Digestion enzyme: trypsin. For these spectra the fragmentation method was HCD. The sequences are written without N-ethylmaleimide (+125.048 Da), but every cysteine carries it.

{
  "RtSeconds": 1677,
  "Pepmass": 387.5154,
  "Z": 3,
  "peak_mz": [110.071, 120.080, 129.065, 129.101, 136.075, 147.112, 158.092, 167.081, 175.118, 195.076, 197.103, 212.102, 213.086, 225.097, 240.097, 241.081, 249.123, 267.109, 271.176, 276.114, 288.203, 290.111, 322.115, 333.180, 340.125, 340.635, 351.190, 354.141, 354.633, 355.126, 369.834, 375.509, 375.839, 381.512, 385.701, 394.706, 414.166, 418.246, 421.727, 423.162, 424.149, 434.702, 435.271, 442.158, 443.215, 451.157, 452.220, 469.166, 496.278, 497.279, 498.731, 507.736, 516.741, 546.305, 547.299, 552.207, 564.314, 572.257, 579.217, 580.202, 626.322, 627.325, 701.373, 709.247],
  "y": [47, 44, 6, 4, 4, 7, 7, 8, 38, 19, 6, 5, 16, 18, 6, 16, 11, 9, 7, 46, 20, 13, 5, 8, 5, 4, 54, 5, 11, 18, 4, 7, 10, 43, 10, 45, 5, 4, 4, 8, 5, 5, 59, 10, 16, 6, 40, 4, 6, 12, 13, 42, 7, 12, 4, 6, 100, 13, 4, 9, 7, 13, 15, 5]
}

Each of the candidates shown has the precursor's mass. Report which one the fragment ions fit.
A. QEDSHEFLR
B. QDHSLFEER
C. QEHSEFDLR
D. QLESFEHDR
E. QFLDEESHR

A. b and y ions with a match: 9 for A, 2 for B, 4 for C, 2 for D and 3 for E.

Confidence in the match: very strong
Interpreted peaks: 175.118 y1, 288.203 y2, 435.271 y3, 564.314 y4, 701.373 y5, 351.190 y5++, 394.706 y6++, 452.220 y7++, 516.741 y8++, 158.092 y1-NH3, 271.176 y2-NH3, 418.246 y3-NH3, 546.305 y4-H2O, 385.701 y6-H2O++, 443.215 y7-H2O++, 507.736 y8-H2O++, 240.097 b2-H2O, 241.081 b2-NH3, 355.126 b3-H2O, 442.158 b4-H2O, 579.217 b5-H2O, 580.202 b5-NH3, 290.111 b5-H2O++, 709.247 b6-NH3, 354.633 b6-H2O++, 381.512 precursor-H2O+++, 197.103 SH-CO internal, 225.097 SH internal, 267.109 HE internal, 322.115 DSH-H2O internal, 340.125 DSH internal, 354.141 SHE internal, 469.166 EDSH internal, 110.071 Imm-H, 120.080 Imm-F